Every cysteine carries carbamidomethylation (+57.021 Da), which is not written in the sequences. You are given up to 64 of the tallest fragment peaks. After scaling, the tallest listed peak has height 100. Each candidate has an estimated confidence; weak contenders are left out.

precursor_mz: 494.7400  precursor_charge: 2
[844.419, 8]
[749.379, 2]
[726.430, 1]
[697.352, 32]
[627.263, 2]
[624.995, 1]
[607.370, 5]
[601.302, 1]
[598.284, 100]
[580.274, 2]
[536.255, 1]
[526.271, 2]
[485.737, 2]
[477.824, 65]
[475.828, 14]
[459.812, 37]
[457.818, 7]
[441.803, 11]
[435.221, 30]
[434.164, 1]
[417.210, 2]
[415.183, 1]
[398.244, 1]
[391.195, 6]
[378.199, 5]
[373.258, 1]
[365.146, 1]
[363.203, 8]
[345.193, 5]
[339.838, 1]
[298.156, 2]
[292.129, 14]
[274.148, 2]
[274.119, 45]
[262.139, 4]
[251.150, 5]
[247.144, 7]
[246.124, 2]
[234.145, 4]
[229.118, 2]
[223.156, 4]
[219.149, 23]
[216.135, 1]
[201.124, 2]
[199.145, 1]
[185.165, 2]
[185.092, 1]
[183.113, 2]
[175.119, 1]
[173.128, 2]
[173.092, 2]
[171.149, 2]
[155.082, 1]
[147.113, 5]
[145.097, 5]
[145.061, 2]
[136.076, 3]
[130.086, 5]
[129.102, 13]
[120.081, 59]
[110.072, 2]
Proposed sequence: GSFVYGGSSK 99%
Mods: none
Calculated mass: 987.4662 Da
Intensity explained: 65%
Bond coverage: 7 of 9
Observed mass: 987.465 Da
What each peak is:
immonium F 120.081
y1-H2O 129.102
y1-NH3 130.086
immonium Y 136.076
b2 145.061
y1 147.113
y2-H2O 216.135
int FV-CO 219.149
y2 234.145
int FV 247.144
b3-H2O 274.119
b3 292.129
a4 363.203
int YGGS 365.146
y4 378.199
b4 391.195
y5-H2O 417.210
y5 435.221
parent-H2O 2+ 485.737
b5-H2O 536.255
y6-H2O 580.274
y6 598.284
y7 697.352
y8 844.419

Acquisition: Source organism: Homo sapiens. Acquired with HCD fragmentation.